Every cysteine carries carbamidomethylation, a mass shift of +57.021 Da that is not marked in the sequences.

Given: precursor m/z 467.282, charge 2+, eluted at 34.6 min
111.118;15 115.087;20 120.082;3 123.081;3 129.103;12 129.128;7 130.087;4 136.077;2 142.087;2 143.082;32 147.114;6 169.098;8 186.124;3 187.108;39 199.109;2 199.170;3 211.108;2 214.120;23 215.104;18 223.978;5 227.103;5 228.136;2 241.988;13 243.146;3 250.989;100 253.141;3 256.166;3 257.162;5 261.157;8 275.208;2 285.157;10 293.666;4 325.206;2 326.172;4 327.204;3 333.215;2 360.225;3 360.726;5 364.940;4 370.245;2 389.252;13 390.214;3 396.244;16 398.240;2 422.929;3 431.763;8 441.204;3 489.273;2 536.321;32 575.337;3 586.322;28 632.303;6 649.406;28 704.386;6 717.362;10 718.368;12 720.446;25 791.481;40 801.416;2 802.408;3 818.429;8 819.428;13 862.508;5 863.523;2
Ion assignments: y1+ at 147.114, y2+ at 275.208, y4+ at 389.252, y5+ at 536.321, y6+ at 649.406, y6++ at 325.206, y7+ at 720.446, y7++ at 360.726, y8+ at 791.481, y8++ at 396.244, y9++ at 431.763, b2+ at 143.082, b3+ at 214.120, b4+ at 285.157, b5+ at 398.240, y1-H2O+ at 129.103, y1-NH3+ at 130.087, a2+ at 115.087, a3+ at 186.124, a4+ at 257.162, a5+ at 370.245, int GGK at 243.146, int AAL at 256.166, int AAAL at 327.204, int FGGK at 390.214, imm. F at 120.082
Sequence: AAAALFGGKK
Certainty: firm
Molecular formula: C43H72N12O11
Intensity explained: 46%
Backbone bonds with an ion: 8 of 9
Taxon: Homo sapiens
Observed mass: 932.549 Da
Stretches of unproven order: none

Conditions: Source organism: Homo sapiens. Protease used: trypsin. Acquired with HCD fragmentation.